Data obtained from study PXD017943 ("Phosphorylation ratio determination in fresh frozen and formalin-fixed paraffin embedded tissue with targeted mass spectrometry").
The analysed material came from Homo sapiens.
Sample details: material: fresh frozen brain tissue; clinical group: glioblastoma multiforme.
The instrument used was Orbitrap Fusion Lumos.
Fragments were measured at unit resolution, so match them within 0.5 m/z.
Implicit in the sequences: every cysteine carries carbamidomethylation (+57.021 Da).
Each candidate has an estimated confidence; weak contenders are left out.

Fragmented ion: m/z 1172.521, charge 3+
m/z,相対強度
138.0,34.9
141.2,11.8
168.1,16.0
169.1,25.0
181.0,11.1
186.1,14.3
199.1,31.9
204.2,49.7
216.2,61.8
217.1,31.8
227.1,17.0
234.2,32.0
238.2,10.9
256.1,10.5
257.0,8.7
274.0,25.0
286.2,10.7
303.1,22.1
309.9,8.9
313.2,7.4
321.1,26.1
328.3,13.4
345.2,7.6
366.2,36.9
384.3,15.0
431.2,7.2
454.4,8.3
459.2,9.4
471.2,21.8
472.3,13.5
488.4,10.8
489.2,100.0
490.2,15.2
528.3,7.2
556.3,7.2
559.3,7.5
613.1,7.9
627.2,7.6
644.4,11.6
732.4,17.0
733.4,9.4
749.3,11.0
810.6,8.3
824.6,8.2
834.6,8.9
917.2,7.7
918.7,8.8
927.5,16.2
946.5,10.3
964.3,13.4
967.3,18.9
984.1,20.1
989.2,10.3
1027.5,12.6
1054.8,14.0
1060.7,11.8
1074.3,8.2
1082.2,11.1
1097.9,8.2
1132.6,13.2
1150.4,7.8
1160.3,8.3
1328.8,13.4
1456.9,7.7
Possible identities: unidentified